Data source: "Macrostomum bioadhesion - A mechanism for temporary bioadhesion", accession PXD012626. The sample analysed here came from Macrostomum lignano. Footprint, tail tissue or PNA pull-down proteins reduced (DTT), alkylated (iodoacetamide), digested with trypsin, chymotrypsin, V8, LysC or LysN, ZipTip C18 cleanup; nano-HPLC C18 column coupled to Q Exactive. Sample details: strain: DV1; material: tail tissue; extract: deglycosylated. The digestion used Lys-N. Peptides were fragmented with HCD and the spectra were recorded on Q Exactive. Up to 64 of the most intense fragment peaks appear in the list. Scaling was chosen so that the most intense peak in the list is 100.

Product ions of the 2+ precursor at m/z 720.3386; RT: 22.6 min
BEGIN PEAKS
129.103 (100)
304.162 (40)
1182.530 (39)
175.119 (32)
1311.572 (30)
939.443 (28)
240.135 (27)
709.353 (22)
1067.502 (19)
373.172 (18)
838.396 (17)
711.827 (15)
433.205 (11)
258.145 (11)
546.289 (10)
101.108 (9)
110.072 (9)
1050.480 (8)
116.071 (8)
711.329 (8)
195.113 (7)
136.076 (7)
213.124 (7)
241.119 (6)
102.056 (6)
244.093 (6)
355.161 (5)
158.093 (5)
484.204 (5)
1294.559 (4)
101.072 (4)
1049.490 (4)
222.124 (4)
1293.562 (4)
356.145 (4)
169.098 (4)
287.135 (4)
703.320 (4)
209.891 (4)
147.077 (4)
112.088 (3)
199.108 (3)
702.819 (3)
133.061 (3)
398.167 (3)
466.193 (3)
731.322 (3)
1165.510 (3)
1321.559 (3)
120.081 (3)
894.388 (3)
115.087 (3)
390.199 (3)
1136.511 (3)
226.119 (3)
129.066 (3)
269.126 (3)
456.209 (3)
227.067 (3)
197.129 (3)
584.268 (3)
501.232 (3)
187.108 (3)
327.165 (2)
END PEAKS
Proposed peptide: KEDQTEYIEER - 0.50; alternatively KEDQTEYLEER - 0.50
Leucine and isoleucine cannot be told apart here.
Neutral mass: 1438.663 Da
Peak assignments (top candidate): {"101.072": "immonium Q", "101.108": "a1", "102.056": "immonium E", "112.088": "immonium R-NH3", "136.076": "immonium Y", "158.093": "y1-NH3", "175.119": "y1", "240.135": "b2-H2O", "241.119": "b2-NH3", "244.093": "DQ internal", "258.145": "b2", "287.135": "y2-NH3", "304.162": "y2", "355.161": "b3-H2O", "356.145": "b3-NH3", "373.172": "b3", "433.205": "y3", "484.204": "b4-NH3", "501.232": "b4", "546.289": "y4", "584.268": "b5-H2O", "709.353": "y5", "711.329": "parent-H2O(2+)", "711.827": "parent-NH3(2+)", "731.322": "b6", "838.396": "y6", "894.388": "b7", "939.443": "y7", "1049.490": "y8-H2O", "1050.480": "y8-NH3", "1067.502": "y8", "1136.511": "b9", "1165.510": "y9-NH3", "1182.530": "y9", "1293.562": "y10-H2O", "1294.559": "y10-H2O iso1", "1311.572": "y10"}